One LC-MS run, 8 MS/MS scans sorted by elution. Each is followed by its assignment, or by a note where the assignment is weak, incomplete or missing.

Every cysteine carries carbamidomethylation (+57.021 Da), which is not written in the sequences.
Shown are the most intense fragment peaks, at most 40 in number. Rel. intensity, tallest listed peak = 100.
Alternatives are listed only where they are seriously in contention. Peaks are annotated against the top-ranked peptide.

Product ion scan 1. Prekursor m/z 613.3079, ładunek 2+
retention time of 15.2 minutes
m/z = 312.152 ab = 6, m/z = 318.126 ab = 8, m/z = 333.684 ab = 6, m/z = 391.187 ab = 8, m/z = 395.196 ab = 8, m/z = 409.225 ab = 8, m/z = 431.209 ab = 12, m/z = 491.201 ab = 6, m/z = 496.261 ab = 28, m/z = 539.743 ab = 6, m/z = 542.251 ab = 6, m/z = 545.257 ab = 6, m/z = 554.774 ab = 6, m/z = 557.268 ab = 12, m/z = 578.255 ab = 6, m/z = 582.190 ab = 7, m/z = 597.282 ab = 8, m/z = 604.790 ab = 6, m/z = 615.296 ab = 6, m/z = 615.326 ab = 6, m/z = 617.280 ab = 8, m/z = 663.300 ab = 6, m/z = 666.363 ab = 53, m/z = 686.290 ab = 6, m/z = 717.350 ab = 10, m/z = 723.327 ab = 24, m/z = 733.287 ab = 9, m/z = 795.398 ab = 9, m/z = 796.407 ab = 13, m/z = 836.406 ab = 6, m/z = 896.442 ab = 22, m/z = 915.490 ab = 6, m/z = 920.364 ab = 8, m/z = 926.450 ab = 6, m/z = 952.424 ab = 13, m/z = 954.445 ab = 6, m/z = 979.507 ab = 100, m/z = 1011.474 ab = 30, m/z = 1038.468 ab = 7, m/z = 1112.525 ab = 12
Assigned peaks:
ion	m/z
b3-H2O	312.152
internal-TDT	318.126
y6++	333.684
y3	409.225
b4	431.209
y4	496.261
parent-NH3++	604.790
b6	617.280
y6	666.363
y7	795.398
y8	896.442
a9	926.450
b9	954.445
y9	1011.474
y10	1112.525
Putative peptide: ITDTEGISHPR
Match confidence: almost certain
Competing matches: none found
Modified residues: none; Matched intensity: 42%; Bond coverage: 9 of 10; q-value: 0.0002

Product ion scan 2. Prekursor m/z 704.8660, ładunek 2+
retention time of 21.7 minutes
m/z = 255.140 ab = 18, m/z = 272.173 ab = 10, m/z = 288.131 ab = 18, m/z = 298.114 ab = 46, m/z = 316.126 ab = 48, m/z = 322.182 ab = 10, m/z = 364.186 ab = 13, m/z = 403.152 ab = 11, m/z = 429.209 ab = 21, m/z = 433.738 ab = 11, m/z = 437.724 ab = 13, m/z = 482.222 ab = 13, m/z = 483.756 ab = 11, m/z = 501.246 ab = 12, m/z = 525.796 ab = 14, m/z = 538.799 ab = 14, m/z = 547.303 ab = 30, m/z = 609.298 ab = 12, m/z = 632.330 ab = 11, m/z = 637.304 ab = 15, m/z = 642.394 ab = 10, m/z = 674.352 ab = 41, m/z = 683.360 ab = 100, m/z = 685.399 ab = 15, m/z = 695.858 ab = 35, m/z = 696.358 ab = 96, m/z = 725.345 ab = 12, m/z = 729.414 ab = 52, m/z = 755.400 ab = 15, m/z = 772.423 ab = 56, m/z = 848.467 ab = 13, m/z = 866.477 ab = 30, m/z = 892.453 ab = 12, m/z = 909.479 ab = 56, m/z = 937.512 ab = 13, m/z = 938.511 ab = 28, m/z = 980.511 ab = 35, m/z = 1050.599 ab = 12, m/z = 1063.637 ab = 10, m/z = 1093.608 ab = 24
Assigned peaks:
ion	m/z
y2-NH3	255.140
y2	272.173
a2	288.131
b2-H2O	298.114
b2	316.126
internal-IAH	322.182
b3	429.209
y9-NH3++	538.799
y9++	547.303
b10-NH3++	609.298
b5	637.304
y5	685.399
parent-H2O++	695.858
parent-NH3++	696.358
y6-NH3	755.400
y6	772.423
y7-NH3	892.453
y7	909.479
y8	980.511
y9	1093.608
Putative peptide: EWIAHSEK(+43.01)LPR
Match confidence: highly likely
Competing matches: none found
Modified residues: carbamylation on K8; Matched intensity: 58%; Bond coverage: 6 of 10; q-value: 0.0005

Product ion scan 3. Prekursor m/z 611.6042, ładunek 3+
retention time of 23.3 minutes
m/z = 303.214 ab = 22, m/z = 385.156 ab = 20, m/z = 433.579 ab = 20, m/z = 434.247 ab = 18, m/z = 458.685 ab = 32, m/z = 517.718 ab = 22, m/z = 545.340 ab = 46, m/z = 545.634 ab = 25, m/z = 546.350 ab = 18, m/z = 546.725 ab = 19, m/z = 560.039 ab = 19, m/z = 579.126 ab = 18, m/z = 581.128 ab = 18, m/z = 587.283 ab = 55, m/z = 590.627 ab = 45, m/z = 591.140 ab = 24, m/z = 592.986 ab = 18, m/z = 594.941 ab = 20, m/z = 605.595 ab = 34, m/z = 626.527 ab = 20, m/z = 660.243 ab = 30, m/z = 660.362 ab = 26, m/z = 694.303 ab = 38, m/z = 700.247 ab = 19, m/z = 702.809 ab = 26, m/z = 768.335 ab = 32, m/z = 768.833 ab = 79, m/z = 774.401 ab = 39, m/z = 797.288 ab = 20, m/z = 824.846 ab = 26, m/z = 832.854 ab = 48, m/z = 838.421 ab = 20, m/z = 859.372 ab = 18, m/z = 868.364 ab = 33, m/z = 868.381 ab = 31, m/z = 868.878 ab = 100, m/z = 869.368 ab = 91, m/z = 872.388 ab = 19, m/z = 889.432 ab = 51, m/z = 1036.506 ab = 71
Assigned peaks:
ion	m/z
y2	303.214
y4	545.340
y9++	587.283
parent-H2O+++	605.595
b6	660.243
y5	660.362
y11-NH3++	694.303
b12-H2O++	700.247
y11++	702.809
y12++	768.335
y6	774.401
b7	797.288
y13++	832.854
y14-H2O++	859.372
y14++	868.381
y7-NH3	872.388
y7	889.432
y8	1036.506
Putative peptide: PAEMCAHFDNDEIKR
Match confidence: almost certain
Competing matches: none found
Modified residues: only the fixed ones; Matched intensity: 47%; Bond coverage: 11 of 14; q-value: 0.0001

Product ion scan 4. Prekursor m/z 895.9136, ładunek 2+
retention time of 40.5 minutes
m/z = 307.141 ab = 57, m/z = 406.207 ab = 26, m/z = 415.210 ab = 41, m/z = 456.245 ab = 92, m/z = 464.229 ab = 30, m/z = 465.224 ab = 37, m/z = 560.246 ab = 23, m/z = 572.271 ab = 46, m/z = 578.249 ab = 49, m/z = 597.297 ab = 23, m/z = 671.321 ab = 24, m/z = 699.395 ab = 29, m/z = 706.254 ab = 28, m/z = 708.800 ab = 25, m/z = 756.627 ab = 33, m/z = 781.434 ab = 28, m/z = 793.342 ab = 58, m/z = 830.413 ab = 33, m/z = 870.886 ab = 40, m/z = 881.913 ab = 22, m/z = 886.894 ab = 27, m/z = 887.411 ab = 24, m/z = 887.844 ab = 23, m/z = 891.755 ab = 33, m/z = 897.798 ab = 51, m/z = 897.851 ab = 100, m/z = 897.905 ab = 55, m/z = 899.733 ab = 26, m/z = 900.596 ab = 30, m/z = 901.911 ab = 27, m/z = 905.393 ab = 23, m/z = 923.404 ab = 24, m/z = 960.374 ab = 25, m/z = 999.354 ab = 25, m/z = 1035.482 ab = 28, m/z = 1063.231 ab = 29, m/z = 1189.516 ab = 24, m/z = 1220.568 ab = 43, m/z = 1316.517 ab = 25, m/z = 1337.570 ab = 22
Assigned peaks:
ion	m/z
b4	456.245
parent-NH3++	887.411
b10	1189.516
y10	1220.568
Putative peptide: QVEVDAQQCMLEILD
Match confidence: about even
Competing matches: none found

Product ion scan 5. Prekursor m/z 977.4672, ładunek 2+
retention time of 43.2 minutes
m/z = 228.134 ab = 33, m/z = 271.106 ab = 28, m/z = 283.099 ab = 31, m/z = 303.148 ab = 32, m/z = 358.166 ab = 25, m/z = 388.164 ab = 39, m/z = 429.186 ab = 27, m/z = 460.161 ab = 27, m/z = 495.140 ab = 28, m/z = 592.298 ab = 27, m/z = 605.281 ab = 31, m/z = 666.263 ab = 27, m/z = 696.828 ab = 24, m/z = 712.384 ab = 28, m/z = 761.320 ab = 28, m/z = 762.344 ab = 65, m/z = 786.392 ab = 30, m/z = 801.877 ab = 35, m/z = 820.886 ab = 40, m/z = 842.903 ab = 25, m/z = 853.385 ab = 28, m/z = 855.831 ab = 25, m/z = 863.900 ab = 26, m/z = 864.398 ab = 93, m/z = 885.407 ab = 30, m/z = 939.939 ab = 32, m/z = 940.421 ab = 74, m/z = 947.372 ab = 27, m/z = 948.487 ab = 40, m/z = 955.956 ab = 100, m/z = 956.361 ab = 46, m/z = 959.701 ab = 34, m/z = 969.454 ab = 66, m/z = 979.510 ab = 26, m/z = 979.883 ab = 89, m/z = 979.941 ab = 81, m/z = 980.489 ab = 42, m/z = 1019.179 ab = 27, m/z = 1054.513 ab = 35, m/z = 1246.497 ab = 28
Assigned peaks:
ion	m/z
b2	228.134
b3	388.164
y5	605.281
b6	786.392
y7	853.385
y14++	863.900
y8	940.421
Putative peptide: NLCLNK(+43.01)DISTFSQDQK
Match confidence: about even
Competing matches: none found

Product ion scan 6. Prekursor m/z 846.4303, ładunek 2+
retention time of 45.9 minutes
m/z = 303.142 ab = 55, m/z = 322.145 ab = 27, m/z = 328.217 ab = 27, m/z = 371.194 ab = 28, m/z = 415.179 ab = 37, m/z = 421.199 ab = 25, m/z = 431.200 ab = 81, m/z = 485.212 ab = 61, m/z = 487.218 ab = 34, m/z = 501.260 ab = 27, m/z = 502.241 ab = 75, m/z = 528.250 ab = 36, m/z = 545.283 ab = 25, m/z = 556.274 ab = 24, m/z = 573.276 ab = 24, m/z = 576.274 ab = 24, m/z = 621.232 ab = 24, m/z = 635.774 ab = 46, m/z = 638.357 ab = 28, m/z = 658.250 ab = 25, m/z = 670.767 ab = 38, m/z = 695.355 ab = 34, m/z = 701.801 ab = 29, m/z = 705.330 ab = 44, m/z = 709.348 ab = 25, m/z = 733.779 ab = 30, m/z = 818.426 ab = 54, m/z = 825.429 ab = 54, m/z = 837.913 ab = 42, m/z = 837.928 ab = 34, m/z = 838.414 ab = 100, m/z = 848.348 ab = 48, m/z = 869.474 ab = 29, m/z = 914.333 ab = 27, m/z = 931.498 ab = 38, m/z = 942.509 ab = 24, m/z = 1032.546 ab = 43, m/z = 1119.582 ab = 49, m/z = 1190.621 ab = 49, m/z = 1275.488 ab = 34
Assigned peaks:
ion	m/z
b2	303.142
internal-TLI	328.217
b3	431.200
b4-NH3	485.212
b4	502.241
a5	545.283
b5	573.276
y14++	695.355
y7	705.330
y8	818.426
parent-NH3++	837.928
y9	931.498
y10	1032.546
y11	1119.582
y12	1190.621
Putative peptide: K(+43.01)MQAASTLIDGLSGEK
Match confidence: highly likely
Competing matches: none found
Modified residues: carbamylation on K1; Matched intensity: 44%; Bond coverage: 8 of 15

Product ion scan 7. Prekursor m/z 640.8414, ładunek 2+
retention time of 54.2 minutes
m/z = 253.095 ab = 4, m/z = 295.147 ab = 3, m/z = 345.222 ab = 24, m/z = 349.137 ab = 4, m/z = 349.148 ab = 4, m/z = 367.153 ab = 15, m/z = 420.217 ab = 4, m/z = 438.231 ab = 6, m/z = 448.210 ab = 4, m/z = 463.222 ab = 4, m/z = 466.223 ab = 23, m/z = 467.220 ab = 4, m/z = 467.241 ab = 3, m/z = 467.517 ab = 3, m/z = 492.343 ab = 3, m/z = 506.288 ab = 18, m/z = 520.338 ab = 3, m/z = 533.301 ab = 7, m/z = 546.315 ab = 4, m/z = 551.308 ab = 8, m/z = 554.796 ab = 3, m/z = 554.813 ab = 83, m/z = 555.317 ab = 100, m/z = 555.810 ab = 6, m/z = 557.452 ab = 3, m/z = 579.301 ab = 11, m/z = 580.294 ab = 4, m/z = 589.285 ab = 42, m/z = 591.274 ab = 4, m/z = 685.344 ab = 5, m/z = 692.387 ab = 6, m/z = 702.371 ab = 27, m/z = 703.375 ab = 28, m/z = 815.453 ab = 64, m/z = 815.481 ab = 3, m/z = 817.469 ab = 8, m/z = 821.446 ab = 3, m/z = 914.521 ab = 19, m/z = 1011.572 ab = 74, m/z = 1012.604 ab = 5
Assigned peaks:
ion	m/z
y3	345.222
b4-H2O	349.148
b4	367.153
a5	438.231
b5-H2O	448.210
b5	466.223
y9++	506.288
a6	551.308
y10++	554.813
y10++ iso1	555.317
b6	579.301
y5	589.285
y6-NH3	685.344
b7	692.387
y6	702.371
y7	815.453
y8	914.521
y9	1011.572
Putative peptide: N(+0.98)GPPVLLEDGLR
Match confidence: almost certain
Competing matches: none found
Modified residues: deamidation on N1; Matched intensity: 82%; Bond coverage: 7 of 11; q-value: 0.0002

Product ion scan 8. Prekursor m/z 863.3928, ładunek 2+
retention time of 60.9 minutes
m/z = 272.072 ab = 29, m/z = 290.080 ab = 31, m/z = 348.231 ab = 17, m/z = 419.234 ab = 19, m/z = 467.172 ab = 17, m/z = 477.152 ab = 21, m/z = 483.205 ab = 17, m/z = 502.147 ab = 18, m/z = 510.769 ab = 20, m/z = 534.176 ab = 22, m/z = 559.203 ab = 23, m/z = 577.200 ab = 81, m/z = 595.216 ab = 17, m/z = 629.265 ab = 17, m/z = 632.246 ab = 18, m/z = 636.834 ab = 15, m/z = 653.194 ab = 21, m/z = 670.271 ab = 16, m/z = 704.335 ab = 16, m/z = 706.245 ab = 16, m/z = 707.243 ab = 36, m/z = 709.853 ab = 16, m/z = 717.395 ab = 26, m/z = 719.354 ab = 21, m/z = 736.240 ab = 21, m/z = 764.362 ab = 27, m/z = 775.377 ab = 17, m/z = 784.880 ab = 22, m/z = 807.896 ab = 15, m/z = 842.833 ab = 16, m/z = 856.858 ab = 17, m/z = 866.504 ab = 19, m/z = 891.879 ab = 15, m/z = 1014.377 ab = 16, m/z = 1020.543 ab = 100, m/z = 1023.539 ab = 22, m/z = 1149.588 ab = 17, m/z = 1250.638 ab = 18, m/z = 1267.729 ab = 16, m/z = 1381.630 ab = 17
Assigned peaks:
ion	m/z
b2-H2O	272.072
b2	290.080
y9++	510.769
b4-H2O	559.203
b4	577.200
internal-PYCVIA	704.335
b5	706.245
y12-H2O++	709.853
y9	1020.543
y10	1149.588
y11	1250.638
Putative peptide: CQ(+0.98)WTEPYCVIAAVK
Match confidence: more likely than not
Competing matches: none found

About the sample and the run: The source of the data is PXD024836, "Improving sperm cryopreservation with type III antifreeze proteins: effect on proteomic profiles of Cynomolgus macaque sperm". Recorded for this sample: organism: Macaca fascicularis; material: sperm. Protease: trypsin. Instrument = timsTOF Pro.